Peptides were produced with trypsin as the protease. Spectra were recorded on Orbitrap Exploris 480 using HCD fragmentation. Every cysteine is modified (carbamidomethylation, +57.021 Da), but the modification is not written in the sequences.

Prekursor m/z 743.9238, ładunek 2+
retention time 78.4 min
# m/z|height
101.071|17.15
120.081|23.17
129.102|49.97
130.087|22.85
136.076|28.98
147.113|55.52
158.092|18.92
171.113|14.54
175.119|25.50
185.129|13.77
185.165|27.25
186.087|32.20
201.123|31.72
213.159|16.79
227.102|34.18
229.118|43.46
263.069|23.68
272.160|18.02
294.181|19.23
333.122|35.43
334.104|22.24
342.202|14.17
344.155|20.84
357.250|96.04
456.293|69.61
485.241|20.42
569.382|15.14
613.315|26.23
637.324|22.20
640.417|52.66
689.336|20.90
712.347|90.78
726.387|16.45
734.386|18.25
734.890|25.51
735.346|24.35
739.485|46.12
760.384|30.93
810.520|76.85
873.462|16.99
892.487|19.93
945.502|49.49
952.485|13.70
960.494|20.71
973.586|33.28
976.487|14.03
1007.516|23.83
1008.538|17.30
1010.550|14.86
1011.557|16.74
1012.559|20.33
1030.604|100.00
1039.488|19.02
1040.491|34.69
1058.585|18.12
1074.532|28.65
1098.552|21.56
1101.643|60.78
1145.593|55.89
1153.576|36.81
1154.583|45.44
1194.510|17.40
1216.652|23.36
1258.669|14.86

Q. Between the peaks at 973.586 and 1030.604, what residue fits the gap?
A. Between the peaks lies a gap of 57.018, matching glycine (G), for which the residue mass is 57.021.

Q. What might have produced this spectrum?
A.
1. IGSQAGYAVAIPLAR: 0.99

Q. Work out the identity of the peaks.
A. 101.07: immonium Q, 136.08: immonium Y, 158.09: y1-NH3, 171.11: b2, 175.12: y1, 344.16: internal-GSQA, 456.29: y4, 569.38: y5, 640.42: y6, 739.49: y7, 810.52: y8, 973.59: y9, 1030.60: y10, 1101.64: y11
Likely interfering peptide: M(+15.99)DAFDAIREEFK [z=2] - 147.11: y1, 263.07: b2, 294.18: y2, 892.49: y7, 1007.52: y8, 1154.58: y9, 1194.51: b10